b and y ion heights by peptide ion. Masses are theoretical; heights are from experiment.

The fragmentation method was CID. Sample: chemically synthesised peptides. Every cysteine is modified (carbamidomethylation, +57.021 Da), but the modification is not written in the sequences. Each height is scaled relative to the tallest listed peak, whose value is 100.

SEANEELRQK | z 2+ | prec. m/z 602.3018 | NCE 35
494.265 | 100.0 "y8(2+)"
544.357 | 27.0 "y4"
458.746 | 21.0 "y7(2+)"
431.272 | 20.0 "y3"
673.399 | 19.0 "y5"
987.522 | 19.0 "y8"
916.485 | 17.0 "y7"
217.082 | 15.0 "b2"
929.432 | 14.0 "b8"
802.442 | 13.0 "y6"
1057.491 | 10.0 "b9"
288.119 | 7.0 "b3"
531.205 | 7.0 "b5"
402.162 | 5.0 "b4"
529.249 | 4.0 "b9(2+)"
558.786 | 3.0 "y9(2+)"
275.171 | 2.0 "y2"
660.247 | 2.0 "b6"

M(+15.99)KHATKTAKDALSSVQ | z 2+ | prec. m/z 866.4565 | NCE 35
793.422 | 100.0 "b15(2+)"
700.372 | 12.0 "b13(2+)"
743.888 | 12.0 "b14(2+)"
728.891 | 10.0 "y14(2+)"
1128.583 | 10.0 "b10"
1248.679 | 9.0 "y12"
656.856 | 8.0 "b12(2+)"
1312.704 | 8.0 "b12"
1456.775 | 7.0 "y14"
1019.537 | 6.0 "y10"
1013.556 | 5.0 "b9"
1319.717 | 5.0 "y13"
420.209 | 4.0 "y4"
604.330 | 4.0 "y6"
713.376 | 4.0 "b6"
847.452 | 4.0 "y8"
1199.620 | 4.0 "b11"
276.138 | 3.0 "b2"
585.281 | 3.0 "b5"
624.843 | 3.0 "y12(2+)"
885.461 | 3.0 "b8"
918.489 | 3.0 "y9"
1147.632 | 3.0 "y11"
484.234 | 2.0 "b4"
719.357 | 2.0 "y7"
533.293 | 1.0 "y5"
600.314 | 1.0 "b11(2+)"

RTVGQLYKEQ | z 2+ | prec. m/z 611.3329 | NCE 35
538.298 | 100.0 "b9(2+)"
818.452 | 65.0 "b7"
946.547 | 55.0 "b8"
655.389 | 28.0 "b6"
258.156 | 14.0 "b2"
404.214 | 14.0 "y3"
1075.589 | 13.0 "b9"
542.305 | 11.0 "b5"
567.277 | 10.0 "y4"
680.361 | 5.0 "y5"
276.119 | 3.0 "y2"
357.224 | 3.0 "b3"
473.777 | 2.0 "b8(2+)"
865.441 | 2.0 "y7"
1065.557 | 2.0 "y9"
414.246 | 1.0 "b4"
964.510 | 1.0 "y8"

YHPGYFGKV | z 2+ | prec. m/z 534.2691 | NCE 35
767.409 | 100.0 "y7"
301.130 | 64.0 "b2"
475.730 | 11.0 "b8(2+)"
822.357 | 5.0 "b7"
228.106 | 4.0 "b4(2+)"
452.737 | 4.0 "y8(2+)"
618.267 | 2.0 "b5"
765.336 | 2.0 "b6"
950.452 | 2.0 "b8"
398.182 | 1.0 "b3"
670.356 | 1.0 "y6"

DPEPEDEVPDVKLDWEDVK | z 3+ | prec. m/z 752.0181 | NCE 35
956.962 | 100.0 "y16(2+)"
672.346 | 12.0 "y11(2+)"
566.306 | 10.0 "y9(2+)"
1004.937 | 10.0 "b17(2+)"
342.130 | 9.0 "b3"
1021.484 | 6.0 "y17(2+)"
843.915 | 5.0 "y14(2+)"
911.363 | 5.0 "b8"
721.880 | 4.0 "y12(2+)"
786.401 | 4.0 "y13(2+)"
904.441 | 4.0 "y7"
908.436 | 4.0 "y15(2+)"
1123.443 | 4.0 "b10"
246.181 | 3.0 "y2"
676.330 | 3.0 "y5"
1343.684 | 3.0 "y11"
516.772 | 2.0 "y8(2+)"
791.357 | 2.0 "y6"
568.225 | 1.0 "b5"
675.807 | 1.0 "b12(2+)"
812.294 | 1.0 "b7"
1032.536 | 1.0 "y8"
1131.604 | 1.0 "y9"
1222.511 | 1.0 "b11"

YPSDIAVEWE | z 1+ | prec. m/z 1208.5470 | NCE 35
1061.494 | 100.0 "b9"
875.415 | 97.0 "b8"
746.372 | 61.0 "y6"
647.304 | 24.0 "b6"
576.266 | 13.0 "b5"
463.182 | 9.0 "y3"
633.288 | 7.0 "y5"
562.251 | 4.0 "y4"
861.399 | 4.0 "y7"
948.431 | 4.0 "y8"
1045.484 | 3.0 "y9"
348.155 | 2.0 "b3"

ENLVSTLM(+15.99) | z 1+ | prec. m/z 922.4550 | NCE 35
467.217 | 100.0 "y4"
757.409 | 91.9 "b7"
566.285 | 27.0 "y5"
679.370 | 21.6 "y6"
644.325 | 20.3 "b6"
380.185 | 16.2 "y3"
456.245 | 12.2 "b4"
543.277 | 12.2 "b5"
279.137 | 8.1 "y2"
357.177 | 5.4 "b3"

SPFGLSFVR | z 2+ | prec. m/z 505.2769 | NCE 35
678.393 | 100.0 "y6"
413.235 | 78.0 "y7(2+)"
825.462 | 62.0 "y7"
461.761 | 60.0 "y8(2+)"
621.372 | 40.0 "y5"
421.256 | 26.0 "y3"
332.160 | 25.0 "b3"
389.182 | 18.0 "b4"
185.092 | 16.0 "b2"
175.119 | 12.0 "y1"
274.187 | 10.0 "y2"
589.298 | 7.0 "b6"
508.288 | 6.0 "y4"
835.435 | 5.0 "b8"
311.190 | 3.0 "y5(2+)"
736.366 | 2.0 "b7"
922.515 | 1.0 "y8"